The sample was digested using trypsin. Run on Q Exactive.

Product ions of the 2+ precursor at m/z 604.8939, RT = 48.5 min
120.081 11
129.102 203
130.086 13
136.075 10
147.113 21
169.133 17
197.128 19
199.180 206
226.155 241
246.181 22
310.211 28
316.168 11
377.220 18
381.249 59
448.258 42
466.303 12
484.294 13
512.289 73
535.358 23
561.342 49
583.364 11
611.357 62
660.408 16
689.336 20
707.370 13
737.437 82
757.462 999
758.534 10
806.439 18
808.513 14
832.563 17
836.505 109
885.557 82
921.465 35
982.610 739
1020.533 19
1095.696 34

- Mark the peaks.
  y7+ = 757.462 | y9+ = 982.610 | PK internal = 226.155 | a2+ = 199.180 | y1-H2O+ = 129.102 | y8+ = 885.557 | PVIAM internal = 512.289 | PVIAMV internal = 611.357 | PVIA internal = 381.249 | y5+ = 561.342 | y4+ = 448.258 | y10+ = 1095.696 | PVI internal = 310.211 | PKPVI internal = 535.358 | y2+ = 246.181 | y1+ = 147.113 | PV internal = 197.128 | y3+ = 377.220 | b8+ = 832.563 | PV-CO internal = 169.133 | y6+ = 660.408 | y1-NH3+ = 130.086 | IAM internal = 316.168

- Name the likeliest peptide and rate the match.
  IIPKPVIAMVK
Probability correct: 99%
Competing matches: none in contention
Likely co-fragmented peptide: STVDVNFEGLK (2+, m/z 604.81): y6+ = 707.370 | y7+ = 806.439 | y8+ = 921.465 | y9+ = 1020.533